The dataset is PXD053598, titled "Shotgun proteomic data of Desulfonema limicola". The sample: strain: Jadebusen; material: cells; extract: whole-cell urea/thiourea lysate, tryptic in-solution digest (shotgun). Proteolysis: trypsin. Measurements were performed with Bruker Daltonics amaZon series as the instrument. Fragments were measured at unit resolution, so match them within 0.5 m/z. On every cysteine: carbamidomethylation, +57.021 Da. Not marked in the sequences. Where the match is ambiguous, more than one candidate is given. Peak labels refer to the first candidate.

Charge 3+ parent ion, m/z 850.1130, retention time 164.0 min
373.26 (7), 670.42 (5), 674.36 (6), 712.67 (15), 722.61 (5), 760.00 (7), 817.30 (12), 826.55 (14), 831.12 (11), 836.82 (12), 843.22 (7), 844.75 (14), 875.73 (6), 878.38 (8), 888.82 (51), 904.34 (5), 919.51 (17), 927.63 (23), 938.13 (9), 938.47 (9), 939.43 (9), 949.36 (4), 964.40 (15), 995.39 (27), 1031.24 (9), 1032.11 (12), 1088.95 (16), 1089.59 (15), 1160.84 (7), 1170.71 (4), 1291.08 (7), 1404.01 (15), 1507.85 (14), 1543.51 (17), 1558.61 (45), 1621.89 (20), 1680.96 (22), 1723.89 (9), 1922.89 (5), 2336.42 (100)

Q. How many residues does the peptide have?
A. 23 amino acid residues.

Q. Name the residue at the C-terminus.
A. R, arginine.

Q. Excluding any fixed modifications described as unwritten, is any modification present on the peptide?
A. Negative.

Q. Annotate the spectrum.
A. 373.26 (b3) | 674.36 (b6) | 712.67 (y6) | 760.00 (y13^2) | 817.30 (y22^3) | 826.55 (y7) | 831.12 (y15^2) | 888.82 (y16^2) | 927.63 (y8) | 938.47 (y17^2) | 1031.24 (y19^2) | 1088.95 (y20^2) | 1291.08 (y11) | 1404.01 (y12) | 1621.89 (b15) | 2336.42 (y21)

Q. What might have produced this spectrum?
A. {"VLCDADVDAADLHLLTNPDILVR": "99%"}

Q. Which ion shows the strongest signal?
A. m/z 2336.42 is identified as y21, representing the last 21 residues (CDADVDAADLHLLTNPDILVR), charge 1+.